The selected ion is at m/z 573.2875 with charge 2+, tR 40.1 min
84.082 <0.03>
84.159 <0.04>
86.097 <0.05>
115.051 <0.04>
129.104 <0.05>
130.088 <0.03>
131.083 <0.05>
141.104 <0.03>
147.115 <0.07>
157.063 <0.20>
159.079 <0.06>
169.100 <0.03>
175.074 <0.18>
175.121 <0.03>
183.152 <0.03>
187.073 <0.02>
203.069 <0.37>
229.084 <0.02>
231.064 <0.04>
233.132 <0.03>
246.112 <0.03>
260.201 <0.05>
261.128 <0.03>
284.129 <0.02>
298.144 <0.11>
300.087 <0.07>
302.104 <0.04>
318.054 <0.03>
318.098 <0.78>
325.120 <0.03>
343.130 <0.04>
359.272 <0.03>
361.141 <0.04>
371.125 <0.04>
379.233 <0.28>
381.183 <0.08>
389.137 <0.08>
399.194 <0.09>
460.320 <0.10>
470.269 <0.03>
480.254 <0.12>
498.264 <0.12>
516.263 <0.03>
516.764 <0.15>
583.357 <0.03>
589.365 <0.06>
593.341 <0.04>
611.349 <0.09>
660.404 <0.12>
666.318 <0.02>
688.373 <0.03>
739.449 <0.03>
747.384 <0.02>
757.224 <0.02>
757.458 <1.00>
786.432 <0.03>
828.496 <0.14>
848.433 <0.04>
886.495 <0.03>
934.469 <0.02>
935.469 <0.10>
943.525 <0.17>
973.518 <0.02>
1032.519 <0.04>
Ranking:
- SDDAPAETVLK (very strong)
PTMs: none | Calculated mass: 1144.5612 Da | Error: -0.6 ppm | Explained intensity: 75% | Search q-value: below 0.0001 | Measured neutral mass: 1144.560 Da | Residues the ladder does not order: S1-D2
Marked peaks: 147.115 y1; 260.201 y2; 359.272 y3; 460.320 y4; 589.365 y5; 660.404 y6; 757.458 y7; 379.233 y7++; 828.496 y8; 943.525 y9; 203.069 b2; 318.098 b3; 389.137 b4; 129.104 y1-H2O; 130.088 y1-NH3; 739.449 y7-H2O; 300.087 b3-H2O; 371.125 b4-H2O; 175.074 a2; 361.141 a4; 141.104 internal-AP-CO; 159.079 internal-DA-CO; 169.100 internal-AP; 187.073 internal-DA; 231.064 internal-DD; 284.129 internal-DAP; 298.144 internal-PAE; 302.104 internal-DDA; 399.194 internal-PAET; 498.264 internal-PAETV; 611.349 internal-PAETVL; 84.082 immonium K-NH3; 86.097 immonium L/I

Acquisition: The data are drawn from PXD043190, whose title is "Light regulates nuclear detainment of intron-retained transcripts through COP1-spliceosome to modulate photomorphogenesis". This sample is of Arabidopsis thaliana origin. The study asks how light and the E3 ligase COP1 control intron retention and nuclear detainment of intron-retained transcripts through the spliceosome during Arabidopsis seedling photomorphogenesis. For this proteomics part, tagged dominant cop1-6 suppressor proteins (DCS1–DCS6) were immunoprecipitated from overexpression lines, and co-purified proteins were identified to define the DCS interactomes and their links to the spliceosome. Enzyme used for proteolysis: trypsin. Instrument: Orbitrap Fusion, HCD.